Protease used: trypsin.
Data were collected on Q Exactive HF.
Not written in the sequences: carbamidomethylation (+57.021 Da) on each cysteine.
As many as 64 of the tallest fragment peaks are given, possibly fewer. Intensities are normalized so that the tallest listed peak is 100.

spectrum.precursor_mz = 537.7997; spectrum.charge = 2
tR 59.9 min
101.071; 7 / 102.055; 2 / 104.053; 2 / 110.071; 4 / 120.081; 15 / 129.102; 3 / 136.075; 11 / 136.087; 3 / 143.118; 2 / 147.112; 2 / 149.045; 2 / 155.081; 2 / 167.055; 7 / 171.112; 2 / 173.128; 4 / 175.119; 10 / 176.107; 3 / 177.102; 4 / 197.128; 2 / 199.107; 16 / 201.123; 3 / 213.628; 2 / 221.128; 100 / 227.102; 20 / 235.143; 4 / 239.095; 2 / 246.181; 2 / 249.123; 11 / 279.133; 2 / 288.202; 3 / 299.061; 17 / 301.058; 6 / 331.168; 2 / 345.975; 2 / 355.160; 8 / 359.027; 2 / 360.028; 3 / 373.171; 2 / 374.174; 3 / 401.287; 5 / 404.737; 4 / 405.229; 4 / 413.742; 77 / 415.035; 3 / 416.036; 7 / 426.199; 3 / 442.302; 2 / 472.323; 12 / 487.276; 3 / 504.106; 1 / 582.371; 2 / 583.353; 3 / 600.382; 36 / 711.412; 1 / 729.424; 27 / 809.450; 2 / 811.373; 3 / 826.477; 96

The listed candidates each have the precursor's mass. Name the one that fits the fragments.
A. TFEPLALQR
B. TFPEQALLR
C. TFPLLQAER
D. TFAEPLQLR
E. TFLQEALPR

The peptide is TFPEQALLR (B).

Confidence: almost certain
Interpreted peaks: 101.071 immonium Q, 102.055 immonium E, 120.081 immonium F, 175.119 y1, 199.107 internal PE-28, 221.128 a2, 227.102 internal PE, 249.123 b2, 288.202 y2, 355.160 internal PEQ, 401.287 y3, 404.737 y7-18^2, 405.229 y7-17^2, 413.742 y7^2, 426.199 internal PEQA, 472.323 y4, 487.276 y8^2, 583.353 y5-17, 600.382 y5, 711.412 y6-18, 729.424 y6, 809.450 y7-17, 826.477 y7